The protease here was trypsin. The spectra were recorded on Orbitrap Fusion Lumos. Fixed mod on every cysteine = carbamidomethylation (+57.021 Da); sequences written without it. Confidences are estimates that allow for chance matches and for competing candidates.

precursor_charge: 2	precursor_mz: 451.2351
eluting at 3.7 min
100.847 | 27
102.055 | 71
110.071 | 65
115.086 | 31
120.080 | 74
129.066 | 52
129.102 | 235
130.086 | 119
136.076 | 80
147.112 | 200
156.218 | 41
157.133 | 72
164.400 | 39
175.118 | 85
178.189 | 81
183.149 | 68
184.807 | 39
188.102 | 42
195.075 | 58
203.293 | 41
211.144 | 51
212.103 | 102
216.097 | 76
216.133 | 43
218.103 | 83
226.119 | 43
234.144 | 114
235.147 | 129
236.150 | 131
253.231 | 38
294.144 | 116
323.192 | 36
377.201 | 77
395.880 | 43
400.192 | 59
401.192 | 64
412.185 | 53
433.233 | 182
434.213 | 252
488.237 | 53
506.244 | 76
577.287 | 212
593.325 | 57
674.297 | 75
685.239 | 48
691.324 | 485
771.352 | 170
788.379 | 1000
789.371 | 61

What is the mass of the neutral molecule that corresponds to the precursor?
900.456 Da, where the mass equals 2 times (m/z − 1.00728).

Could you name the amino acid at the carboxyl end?
K (lysine).

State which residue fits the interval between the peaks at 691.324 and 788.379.
Delta = 97.055; match: proline (P) (residue mass 97.053).

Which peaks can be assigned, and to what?
y7 788.379, y6 691.324, y1-H2O 129.102, y5 577.287, y1 147.112, y7-NH3 771.352, y1-NH3 130.086, int. PN 212.103, y3 377.201, y4 506.244, y6-NH3 674.297, immonium E 102.055, a2 183.149, y4-H2O 488.237, int. PNAE 412.185, b2 211.144

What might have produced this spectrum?
LPNAETEK
Confidence: secure
Other possibilities: none found

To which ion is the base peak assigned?
You are looking at y7 at m/z 788.379, which corresponds to the last 7 residues (PNAETEK), charge 1+.